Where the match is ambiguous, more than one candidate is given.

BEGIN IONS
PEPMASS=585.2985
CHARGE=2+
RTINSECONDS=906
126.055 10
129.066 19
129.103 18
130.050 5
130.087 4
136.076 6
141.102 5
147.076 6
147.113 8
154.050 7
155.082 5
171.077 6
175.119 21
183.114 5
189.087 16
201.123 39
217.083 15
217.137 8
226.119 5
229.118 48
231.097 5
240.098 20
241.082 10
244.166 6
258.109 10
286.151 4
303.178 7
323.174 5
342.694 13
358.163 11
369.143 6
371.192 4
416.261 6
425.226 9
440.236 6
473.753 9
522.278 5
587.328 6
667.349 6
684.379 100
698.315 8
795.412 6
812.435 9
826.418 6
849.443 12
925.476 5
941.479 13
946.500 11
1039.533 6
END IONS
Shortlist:
1) VEEQPGNLQR | 99%
Mods: none
Chemical formula: C48H80N16O18
Error: -1.0 ppm
Cleavages seen: 7 of 9
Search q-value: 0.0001
Taxon: Mus musculus
Neutral mass: 1168.582 Da
Cleavage: one end was not made by the enzyme
Order not fixed by the main ion series: V1-E2, G6-N7
Ions assigned: int PG at 155.082 | y1 at 175.119 | a2 at 201.123 | int QP at 226.119 | b2 at 229.118 | int EQ-H2O at 240.098 | int EQ at 258.109 | y2-NH3 at 286.151 | y2 at 303.178 | y6 2+ at 342.694 | b3 at 358.163 | y3 at 416.261 | y5 at 587.328 | y6-NH3 at 667.349 | y6 at 684.379 | y7-NH3 at 795.412 | y7 at 812.435 | y8 at 941.479

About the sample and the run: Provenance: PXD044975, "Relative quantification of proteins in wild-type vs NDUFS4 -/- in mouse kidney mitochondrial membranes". The sample was taken from Mus musculus. The sample: material: kidney mitochondrial membranes; genotype: Ndufs4 knockout (-/-); health: Leigh syndrome model; time: age 4-5 weeks. Proteins were cut into peptides with trypsin. Instrument = Q Exactive HF; fragmentation = HCD.